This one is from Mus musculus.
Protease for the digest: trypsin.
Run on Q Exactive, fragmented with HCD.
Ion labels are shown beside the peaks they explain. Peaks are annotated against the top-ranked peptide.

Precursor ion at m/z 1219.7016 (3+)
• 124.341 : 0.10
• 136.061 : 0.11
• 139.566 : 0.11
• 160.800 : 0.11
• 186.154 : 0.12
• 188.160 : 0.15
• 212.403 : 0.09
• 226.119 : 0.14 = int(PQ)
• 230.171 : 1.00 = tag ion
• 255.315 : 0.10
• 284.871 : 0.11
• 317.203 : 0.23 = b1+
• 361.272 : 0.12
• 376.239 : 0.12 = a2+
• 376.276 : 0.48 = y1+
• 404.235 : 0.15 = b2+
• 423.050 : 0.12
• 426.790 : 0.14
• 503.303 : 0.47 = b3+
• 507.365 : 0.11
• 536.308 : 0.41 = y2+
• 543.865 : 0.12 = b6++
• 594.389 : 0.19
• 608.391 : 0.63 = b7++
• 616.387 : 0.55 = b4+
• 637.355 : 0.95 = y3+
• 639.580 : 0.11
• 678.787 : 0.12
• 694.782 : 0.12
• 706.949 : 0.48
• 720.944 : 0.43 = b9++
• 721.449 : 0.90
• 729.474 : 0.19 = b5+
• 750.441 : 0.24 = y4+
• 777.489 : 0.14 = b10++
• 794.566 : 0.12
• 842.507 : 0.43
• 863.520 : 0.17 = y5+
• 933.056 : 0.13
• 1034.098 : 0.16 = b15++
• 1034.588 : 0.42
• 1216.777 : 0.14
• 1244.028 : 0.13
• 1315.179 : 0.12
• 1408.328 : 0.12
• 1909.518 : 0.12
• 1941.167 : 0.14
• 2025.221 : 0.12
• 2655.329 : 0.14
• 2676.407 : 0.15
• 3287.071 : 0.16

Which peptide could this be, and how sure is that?
[TMT6plex]-SSVIIK[TMT6plex]EPQIEPTADLTGITNQLITC[Carbamidomethyl]K[TMT6plex] (0.99)